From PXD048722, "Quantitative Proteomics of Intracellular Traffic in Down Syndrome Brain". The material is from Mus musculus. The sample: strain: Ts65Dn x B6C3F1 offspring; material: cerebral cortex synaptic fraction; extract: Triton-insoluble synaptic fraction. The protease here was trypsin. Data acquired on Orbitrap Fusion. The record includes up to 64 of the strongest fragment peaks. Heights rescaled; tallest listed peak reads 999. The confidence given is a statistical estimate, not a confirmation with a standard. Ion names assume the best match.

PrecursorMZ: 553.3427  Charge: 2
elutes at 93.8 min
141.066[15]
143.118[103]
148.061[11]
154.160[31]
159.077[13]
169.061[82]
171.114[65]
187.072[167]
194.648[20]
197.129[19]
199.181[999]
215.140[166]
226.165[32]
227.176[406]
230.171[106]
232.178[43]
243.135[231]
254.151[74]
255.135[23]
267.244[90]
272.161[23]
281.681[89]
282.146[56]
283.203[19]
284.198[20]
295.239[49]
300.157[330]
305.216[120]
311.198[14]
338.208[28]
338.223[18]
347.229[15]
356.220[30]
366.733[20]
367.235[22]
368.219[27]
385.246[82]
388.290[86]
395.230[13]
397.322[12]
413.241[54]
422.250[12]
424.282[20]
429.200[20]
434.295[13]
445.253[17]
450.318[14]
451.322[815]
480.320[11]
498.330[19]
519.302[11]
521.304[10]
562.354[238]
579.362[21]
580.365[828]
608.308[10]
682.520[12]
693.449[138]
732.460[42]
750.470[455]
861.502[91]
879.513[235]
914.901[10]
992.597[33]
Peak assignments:
143.118  GL-CO internal
159.077  EG-CO internal
169.061  EG-H2O internal
171.114  GL internal
187.072  EG internal
199.181  a2
215.140  LE-CO internal
227.176  b2
243.135  LE internal
282.146  LEG-H2O internal
300.157  LEG internal
305.216  tag ion
338.208  b3-H2O
356.220  b3
366.733  y4-H2O++
385.246  a4
395.230  b4-H2O
413.241  b4
429.200  EGLE internal
434.295  y1-NH3
451.322  y1
562.354  y2-H2O
580.365  y2
693.449  y3
732.460  y4-H2O
750.470  y4
861.502  y5-H2O
879.513  y5
992.597  y6
Ranked matches:
  ILEGLEK[TMTpro] [high, 98%]
Modified residues: a TMTpro tag on K7
Molecular formula: C44[13C]7H89N9[15N]2O15
Mass error: -0.6 ppm
Explained intensity: 85%
Bonds covered: 6 of 6
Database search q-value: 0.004
Neutral mass: 1104.671 Da
Residues whose order the peaks leave open: none